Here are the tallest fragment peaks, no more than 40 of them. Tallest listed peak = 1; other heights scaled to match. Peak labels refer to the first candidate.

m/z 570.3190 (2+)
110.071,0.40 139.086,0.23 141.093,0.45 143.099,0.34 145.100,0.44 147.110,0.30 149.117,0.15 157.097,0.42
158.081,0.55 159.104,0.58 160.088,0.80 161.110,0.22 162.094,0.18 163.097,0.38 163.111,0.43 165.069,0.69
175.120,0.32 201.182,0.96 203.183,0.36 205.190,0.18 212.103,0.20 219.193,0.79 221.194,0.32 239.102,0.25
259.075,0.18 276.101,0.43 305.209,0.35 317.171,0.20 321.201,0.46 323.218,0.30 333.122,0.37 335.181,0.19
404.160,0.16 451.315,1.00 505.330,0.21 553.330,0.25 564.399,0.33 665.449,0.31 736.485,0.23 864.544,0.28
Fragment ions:
m/z 451.315: y1
m/z 564.399: y2
m/z 665.449: y3
m/z 736.485: y4
m/z 864.544: y6
m/z 276.101: b2
m/z 333.122: b3
m/z 404.160: b4
m/z 212.103: b2-CH4SO
m/z 259.075: b2-NH3
Best hit: M[Oxidation]QGAATIK[iTRAQ8plex] (0.99)
PTMs: oxidation on M1 and an iTRAQ 8-plex tag on K8; Formula: C41[13C]7H86N13[15N]O15S; Mass error: -7.8 ppm; Cleavages seen: 6 of 7; Organism: Penaeus vannamei; Neutral mass: 1138.623 Da

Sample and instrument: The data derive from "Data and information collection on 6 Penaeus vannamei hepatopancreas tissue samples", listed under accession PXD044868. Sample organism: Penaeus vannamei. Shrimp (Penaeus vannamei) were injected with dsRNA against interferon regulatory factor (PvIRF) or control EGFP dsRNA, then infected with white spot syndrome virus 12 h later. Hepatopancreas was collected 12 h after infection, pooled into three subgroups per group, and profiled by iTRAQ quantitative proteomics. Sample conditions: material: hepatopancreas; treatment: white spot syndrome virus infection; time: 12 h post infection. Proteins were cut into peptides with trypsin. The instrument in this experiment was Q Exactive HF.